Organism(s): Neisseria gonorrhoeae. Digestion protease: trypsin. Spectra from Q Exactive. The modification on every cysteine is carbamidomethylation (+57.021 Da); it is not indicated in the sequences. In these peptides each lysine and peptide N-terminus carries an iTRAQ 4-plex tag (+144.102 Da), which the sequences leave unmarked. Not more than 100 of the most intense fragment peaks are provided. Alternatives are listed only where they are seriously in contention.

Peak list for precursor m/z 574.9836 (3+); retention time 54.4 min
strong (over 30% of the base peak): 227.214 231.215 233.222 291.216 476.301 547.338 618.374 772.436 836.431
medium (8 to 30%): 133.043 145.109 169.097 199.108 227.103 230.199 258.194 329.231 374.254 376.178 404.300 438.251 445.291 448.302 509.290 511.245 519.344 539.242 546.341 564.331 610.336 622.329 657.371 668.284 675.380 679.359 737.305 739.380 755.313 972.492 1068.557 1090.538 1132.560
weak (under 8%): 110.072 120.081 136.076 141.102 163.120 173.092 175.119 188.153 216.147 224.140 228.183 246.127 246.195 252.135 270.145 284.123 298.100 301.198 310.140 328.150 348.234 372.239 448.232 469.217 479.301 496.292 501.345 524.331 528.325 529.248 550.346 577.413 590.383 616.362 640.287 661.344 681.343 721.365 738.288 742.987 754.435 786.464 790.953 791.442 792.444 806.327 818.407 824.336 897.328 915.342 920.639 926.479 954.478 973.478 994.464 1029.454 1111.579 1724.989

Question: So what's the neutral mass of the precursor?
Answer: 1721.929 Da, where the mass equals 3 times (m/z − 1.00728).

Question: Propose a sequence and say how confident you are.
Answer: IAFAAPATPETAM[+15.9949]K
Probability correct: 0.99

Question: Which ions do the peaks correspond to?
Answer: F immonium = 120.08, cleaved tag = 145.11, a1 = 230.20, int. PAT-H2O = 252.14, b1 = 258.19, int. PAT = 270.15, y1 = 291.22, int. TPE-H2O = 310.14, int. TPE = 328.15, b2 = 329.23, y2-CH4SO = 374.25, y2 = 438.25, y3-CH4SO = 445.29, a3 = 448.30, b3 = 476.30, y3 = 509.29, a4 = 519.34, y4-CH4SO = 546.34, b4 = 547.34, a5 = 590.38, y4 = 610.34, b5 = 618.37, y5-CH4SO = 675.38, y5-H2O = 721.37, y5 = 739.38, y6-CH4SO = 772.44, b7 = 786.46, y6 = 836.43

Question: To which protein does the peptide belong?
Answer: X-Pro aminopeptidase (ESCNG_240003, A0AB74ESZ5), residues 518 to 531 (not unique: other genes encoding it, 3).

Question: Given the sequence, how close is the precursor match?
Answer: Against the calculated m/z of 574.9828, the error is +1.4 ppm.

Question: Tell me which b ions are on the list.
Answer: b1, b2, b3, b4, b5 and b7.